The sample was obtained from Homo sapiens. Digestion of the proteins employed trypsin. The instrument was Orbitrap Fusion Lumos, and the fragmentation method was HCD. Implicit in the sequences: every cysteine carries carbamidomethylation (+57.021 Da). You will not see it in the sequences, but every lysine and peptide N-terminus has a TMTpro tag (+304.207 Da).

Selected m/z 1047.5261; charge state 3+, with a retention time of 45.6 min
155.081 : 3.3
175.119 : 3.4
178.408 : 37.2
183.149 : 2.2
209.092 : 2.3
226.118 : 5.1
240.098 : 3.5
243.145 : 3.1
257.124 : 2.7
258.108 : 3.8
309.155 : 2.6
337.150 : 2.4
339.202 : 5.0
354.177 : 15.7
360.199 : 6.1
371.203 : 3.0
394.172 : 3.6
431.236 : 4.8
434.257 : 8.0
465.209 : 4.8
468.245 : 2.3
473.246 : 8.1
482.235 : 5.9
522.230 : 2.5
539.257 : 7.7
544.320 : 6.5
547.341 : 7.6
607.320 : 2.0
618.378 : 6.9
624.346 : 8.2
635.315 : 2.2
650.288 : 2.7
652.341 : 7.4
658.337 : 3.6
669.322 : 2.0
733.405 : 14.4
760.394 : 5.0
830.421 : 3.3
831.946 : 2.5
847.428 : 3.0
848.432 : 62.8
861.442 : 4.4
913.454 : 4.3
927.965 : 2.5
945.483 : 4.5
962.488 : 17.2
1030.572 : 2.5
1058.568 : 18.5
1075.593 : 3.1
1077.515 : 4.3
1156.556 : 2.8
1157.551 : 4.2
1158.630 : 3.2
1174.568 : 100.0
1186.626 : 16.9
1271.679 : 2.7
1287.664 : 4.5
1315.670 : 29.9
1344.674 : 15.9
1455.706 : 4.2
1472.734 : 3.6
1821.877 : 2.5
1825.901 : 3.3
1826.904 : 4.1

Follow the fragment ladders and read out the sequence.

The 3+ precursor ion, m/z 1047.5261, has neutral mass 3139.556 Da.

Stepping through the y ions from the C-terminus, beginning from water plus a proton (19.018):
y1 175.119: +156.101 = R
y3 360.199: +185.080 = a gap that fits A + N, or G + Q (order open)
y4 431.236: +71.037 = A
y5 544.320: +113.084 = L/I
y7 760.394: +216.074 = a gap that fits D + T, or E + S (order open)
y8 861.442: +101.048 = T
y9 962.488: +101.046 = T
y10 1077.515: +115.027 = D
y11 1174.568: +97.053 = P
y13 1344.674: +170.106 = a gap that fits A + V, or G + L/I (order open)
y14 1472.734: +128.060 = Q
y(n) 1825.901: +353.167 = a gap (residues unknown)
From: last y ion; to: whole peptide (MH+); difference: 1314.66 = a gap (residues unknown)

b series, read from the N-terminus, starting from a proton (1.007):
b1 434.257: +433.250 = E with the terminal +304.21
b2 547.341: +113.084 = L/I
b3 618.378: +71.037 = A
b4 733.405: +115.027 = D
b5 848.432: +115.027 = D
b6 945.483: +97.051 = P
b7 1058.568: +113.085 = L/I
b8 1186.626: +128.058 = Q
b9 1315.670: +129.044 = E

From these steps alone: ELADDPLQE[353.167]Q[170.106]PDTT[216.074]LA[185.080]R. L = Leu or Ile.

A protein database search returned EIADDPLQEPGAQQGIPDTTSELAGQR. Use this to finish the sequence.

353.167 = PGAQ (calculated 353.170)
170.106 = GI (calculated 170.106)
216.074 = SE (calculated 216.075)
185.080 = GQ (calculated 185.080)
Peptide mass: 3139.559 Da (calculated).

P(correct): 99%
Explained peaks: internal PG at 155.081, y1+ at 175.119, internal PGA at 226.118, internal QE-H2O at 240.098, internal QQ at 257.124, internal QE at 258.108, internal PLQ at 339.202, internal PGAQ at 354.177, y3+ at 360.199, y4+ at 431.236, b1+ at 434.257, internal PLQE at 468.245, internal PGAQQ at 482.235, y10++ at 539.257, y5+ at 544.320, b2+ at 547.341, b3+ at 618.378, b4+ at 733.405, y7+ at 760.394, b5-H2O+ at 830.421, b5+ at 848.432, y8+ at 861.442, y18++ at 913.454, b6+ at 945.483, y9+ at 962.488, a7+ at 1030.572, b7+ at 1058.568, y10+ at 1077.515, y11-H2O+ at 1156.556, y11-NH3+ at 1157.551, a8+ at 1158.630, y11+ at 1174.568, b8+ at 1186.626, b9+ at 1315.670, y13+ at 1344.674, y14-NH3+ at 1455.706, y14+ at 1472.734, y18+ at 1825.901, y18+ 13C at 1826.904